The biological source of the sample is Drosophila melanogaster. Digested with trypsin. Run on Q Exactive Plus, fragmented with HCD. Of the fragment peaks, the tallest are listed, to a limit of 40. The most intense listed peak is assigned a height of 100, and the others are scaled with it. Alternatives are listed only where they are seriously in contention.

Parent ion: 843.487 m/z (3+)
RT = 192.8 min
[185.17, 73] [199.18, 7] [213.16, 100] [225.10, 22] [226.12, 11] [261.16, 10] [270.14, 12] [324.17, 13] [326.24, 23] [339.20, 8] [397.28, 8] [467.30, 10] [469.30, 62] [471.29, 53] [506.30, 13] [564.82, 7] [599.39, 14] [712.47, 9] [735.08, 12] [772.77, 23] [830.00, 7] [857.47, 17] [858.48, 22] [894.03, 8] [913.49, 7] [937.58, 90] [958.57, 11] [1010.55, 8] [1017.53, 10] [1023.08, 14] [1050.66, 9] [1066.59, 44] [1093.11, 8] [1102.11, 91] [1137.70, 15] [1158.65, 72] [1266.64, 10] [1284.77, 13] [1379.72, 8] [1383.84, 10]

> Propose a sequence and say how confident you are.
1) VLIASEEQFKVFSLPQLKPINK 99%

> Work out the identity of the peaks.
mz,ion
185.17,a2
213.16,b2
226.12,internal PQ
261.16,y2
326.24,b3
339.20,internal LPQ
397.28,b4
467.30,internal PQLK
469.30,y8 2+
471.29,y4
599.39,y5
712.47,y6
735.08,y19 3+
772.77,y20 3+
830.00,y14 2+
894.03,y15 2+
937.58,y8
1017.53,b9
1023.08,y17 2+
1050.66,y9
1066.59,y18 2+
1093.11,y19-H2O 2+
1102.11,y19 2+
1137.70,y10
1158.65,y20 2+
1284.77,y11
1383.84,y12